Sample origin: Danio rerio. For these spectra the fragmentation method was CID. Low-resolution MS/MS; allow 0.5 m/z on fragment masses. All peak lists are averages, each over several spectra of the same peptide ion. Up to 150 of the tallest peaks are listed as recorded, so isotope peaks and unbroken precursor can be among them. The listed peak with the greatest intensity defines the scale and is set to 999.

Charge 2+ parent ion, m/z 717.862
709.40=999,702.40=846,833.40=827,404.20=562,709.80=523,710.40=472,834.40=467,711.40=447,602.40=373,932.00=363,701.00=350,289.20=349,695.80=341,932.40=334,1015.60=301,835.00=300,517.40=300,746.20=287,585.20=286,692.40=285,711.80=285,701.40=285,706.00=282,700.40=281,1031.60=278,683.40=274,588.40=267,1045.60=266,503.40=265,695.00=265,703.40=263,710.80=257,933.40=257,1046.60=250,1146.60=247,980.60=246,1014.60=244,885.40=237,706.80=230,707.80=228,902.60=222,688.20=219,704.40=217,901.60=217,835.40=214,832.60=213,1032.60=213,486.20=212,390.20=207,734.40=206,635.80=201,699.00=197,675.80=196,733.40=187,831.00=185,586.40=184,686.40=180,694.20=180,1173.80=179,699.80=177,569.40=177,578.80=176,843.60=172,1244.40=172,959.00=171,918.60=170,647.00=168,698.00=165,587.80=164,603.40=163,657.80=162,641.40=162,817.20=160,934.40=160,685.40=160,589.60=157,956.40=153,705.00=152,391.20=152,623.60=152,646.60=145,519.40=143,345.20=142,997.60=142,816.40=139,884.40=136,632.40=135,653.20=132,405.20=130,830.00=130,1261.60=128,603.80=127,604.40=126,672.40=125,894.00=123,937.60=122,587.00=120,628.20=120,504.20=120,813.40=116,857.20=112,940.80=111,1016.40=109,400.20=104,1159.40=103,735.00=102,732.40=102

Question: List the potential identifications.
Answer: NFQLVMNALDNR
Probability correct: 99%
Other contenders: none found

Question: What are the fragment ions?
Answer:
m/z 289.20: y2
m/z 390.20: b3
m/z 404.20: y3
m/z 405.20: y3 M+1
m/z 486.20: b4-NH3
m/z 503.40: b4
m/z 504.20: b4 M+1
m/z 517.40: y4
m/z 588.40: y5
m/z 602.40: b5
m/z 603.40: b5 M+1
m/z 685.40: y6-NH3
m/z 702.40: y6
m/z 703.40: y6 M+1
m/z 733.40: b6
m/z 816.40: y7-NH3
m/z 833.40: y7
m/z 834.40: y7 M+1
m/z 932.40: y8
m/z 1031.60: b9
m/z 1032.60: b9 M+1
m/z 1045.60: y9
m/z 1146.60: b10

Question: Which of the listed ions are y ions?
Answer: y2, y3, y4, y5, y6, y7, y8 and y9.

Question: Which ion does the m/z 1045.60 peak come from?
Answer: m/z 1045.60 corresponds to y9, i.e. the last 9 residues (LVMNALDNR), charge 1+.